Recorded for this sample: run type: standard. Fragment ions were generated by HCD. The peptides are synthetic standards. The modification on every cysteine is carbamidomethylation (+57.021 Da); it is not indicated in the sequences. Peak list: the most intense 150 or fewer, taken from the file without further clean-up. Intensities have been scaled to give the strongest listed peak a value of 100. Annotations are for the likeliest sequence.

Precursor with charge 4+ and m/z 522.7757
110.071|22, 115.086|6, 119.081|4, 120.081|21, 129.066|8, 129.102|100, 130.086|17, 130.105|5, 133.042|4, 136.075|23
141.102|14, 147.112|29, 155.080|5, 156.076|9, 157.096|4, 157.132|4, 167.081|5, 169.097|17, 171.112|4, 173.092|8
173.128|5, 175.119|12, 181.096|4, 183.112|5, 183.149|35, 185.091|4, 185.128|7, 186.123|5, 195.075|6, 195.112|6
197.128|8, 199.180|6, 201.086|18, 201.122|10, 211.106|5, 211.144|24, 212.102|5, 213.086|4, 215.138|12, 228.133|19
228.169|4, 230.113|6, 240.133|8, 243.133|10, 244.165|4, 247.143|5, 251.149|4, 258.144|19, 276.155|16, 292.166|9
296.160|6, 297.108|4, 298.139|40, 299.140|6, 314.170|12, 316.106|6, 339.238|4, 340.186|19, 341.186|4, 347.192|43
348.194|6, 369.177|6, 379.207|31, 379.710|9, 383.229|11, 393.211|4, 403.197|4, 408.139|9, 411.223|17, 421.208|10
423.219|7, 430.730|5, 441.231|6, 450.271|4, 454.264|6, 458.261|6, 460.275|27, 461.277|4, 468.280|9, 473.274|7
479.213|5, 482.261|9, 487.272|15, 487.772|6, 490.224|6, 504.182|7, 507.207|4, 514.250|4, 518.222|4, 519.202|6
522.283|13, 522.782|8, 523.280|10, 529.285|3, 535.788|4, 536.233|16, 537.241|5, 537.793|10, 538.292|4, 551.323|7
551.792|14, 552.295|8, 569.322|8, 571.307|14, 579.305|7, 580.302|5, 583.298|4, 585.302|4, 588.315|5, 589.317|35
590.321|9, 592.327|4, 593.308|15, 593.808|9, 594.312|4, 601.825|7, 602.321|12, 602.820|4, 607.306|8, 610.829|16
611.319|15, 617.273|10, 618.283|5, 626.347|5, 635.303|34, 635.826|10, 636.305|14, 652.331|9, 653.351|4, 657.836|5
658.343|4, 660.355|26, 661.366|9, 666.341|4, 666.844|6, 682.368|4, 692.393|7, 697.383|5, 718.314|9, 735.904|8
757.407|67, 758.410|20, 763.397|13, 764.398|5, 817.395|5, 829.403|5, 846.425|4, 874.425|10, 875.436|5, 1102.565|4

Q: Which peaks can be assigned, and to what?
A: 147.11 is y1+ +K; 276.16 is y2+ +E; 347.19 is y3+ +A; 460.28 is y4+ +I; 589.32 is y5+ +E; 660.36 is y6+ +A; 757.41 is y7+ +P; 379.21 is y7++; 292.17 is b2+ +KY; 421.21 is b3+ +E; 211.11 is b3++; 536.23 is b4+ +D; 635.30 is b5+ +V; 763.40 is b6+ +K; 430.73 is b7++ +P; 487.27 is b8++ +L; 1102.57 is b9+ +E; 551.79 is b9++; 602.32 is b10++ +T; 666.34 is b11++ +Q; 129.10 is y1-H2O+; 130.09 is y1-NH3+; 258.14 is y2-H2O+; 571.31 is y5-H2O+; 403.20 is b3-H2O+; 518.22 is b4-H2O+; 519.20 is b4-NH3+; 593.31 is b10-H2O++; 657.84 is b11-NH3++; 393.21 is a3+; 607.31 is a5+; 296.16 is internal-AEI-H2O; 298.14 is internal-PAE; 314.17 is internal-AEI; 339.24 is internal-KPL; 340.19 is internal-PLE; 408.14 is internal-YED; 411.22 is internal-PAEI; 441.23 is internal-PLET; 468.28 is internal-KPLE; 482.26 is internal-PAEIA; 507.21 is internal-YEDV; 136.08 is immonium Y; 130.11 is y1-H2O+ iso1; 299.14 is internal-PAE iso1; 348.19 is y3+ iso1; 379.71 is y7++ iso1; 461.28 is y4+ iso1; 487.77 is b8++ iso1; 537.24 is b4+ iso1; 552.30 is b9++ iso1; 590.32 is y5+ iso1; 593.81 is b10-H2O++ iso1; 594.31 is b10-H2O++ iso2; 602.82 is b10++ iso1; 636.31 is b5+ iso1; 658.34 is b11-NH3++ iso1; 666.84 is b11++ iso1; 758.41 is y7+ iso1; 764.40 is b6+ iso1

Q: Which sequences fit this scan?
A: KYEDVKPLETQPAEIAEK
Confidence: 99%
Also possible: none close

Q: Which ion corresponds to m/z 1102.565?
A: m/z 1102.565 is assigned as b9+, that is, the first 9 residues (KYEDVKPLE), charge 1+.